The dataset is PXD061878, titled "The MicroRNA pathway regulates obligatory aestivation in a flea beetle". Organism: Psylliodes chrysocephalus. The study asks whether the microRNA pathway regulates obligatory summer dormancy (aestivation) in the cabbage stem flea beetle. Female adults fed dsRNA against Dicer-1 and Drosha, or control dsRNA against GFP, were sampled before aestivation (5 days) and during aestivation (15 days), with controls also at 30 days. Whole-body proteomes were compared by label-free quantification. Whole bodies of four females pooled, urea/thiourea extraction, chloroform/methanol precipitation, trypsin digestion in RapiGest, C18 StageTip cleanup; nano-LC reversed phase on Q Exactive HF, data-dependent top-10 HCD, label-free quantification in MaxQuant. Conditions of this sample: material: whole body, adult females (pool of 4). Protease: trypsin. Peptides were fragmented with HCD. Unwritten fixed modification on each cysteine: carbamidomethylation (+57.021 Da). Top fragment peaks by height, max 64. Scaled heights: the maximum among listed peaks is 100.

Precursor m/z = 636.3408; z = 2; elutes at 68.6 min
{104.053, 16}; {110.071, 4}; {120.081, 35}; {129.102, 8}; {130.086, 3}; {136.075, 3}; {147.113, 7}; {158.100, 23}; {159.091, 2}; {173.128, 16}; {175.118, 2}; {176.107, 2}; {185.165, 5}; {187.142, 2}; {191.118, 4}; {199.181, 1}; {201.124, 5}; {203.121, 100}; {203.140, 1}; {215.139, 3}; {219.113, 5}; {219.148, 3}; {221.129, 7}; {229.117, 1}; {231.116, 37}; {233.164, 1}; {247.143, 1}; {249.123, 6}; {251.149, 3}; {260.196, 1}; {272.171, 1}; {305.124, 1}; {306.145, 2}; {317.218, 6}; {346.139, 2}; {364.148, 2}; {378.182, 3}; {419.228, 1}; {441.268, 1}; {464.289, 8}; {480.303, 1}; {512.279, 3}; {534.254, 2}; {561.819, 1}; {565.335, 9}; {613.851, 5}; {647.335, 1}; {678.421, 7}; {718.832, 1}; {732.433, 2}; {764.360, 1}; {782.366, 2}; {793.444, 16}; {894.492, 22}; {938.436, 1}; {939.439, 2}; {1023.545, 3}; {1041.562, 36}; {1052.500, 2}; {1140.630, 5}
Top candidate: MVFTDITFGIK
Estimated probability: 99%
Not ruled out: -
Modifications: none
Elemental formula: C60H94N12O16S
Mass error: +3.1 ppm
Explained intensity: 79%
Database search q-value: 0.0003
Protein's organism: Psylliodes chrysocephalus
Assigned peaks: [(147.113, "y1"), (260.196, "y2"), (317.218, "y3"), (464.289, "y4"), (565.335, "y5"), (678.421, "y6"), (793.444, "y7"), (894.492, "y8"), (1041.562, "y9"), (1140.630, "y10"), (231.116, "b2"), (378.182, "b3"), (129.102, "y1-H2O"), (130.086, "y1-NH3"), (1023.545, "y9-H2O"), (512.279, "y9-H2O++"), (561.819, "y10-H2O++"), (203.121, "a2"), (187.142, "IT-CO internal"), (201.124, "DI-CO internal"), (215.139, "IT internal"), (219.148, "VF-CO internal"), (221.129, "FT-CO internal"), (229.117, "DI internal"), (247.143, "VF internal"), (249.123, "FT internal"), (306.145, "TFG internal"), (346.139, "FTD-H2O internal"), (364.148, "FTD internal"), (419.228, "ITFG internal"), (104.053, "imm. M"), (120.081, "imm. F")]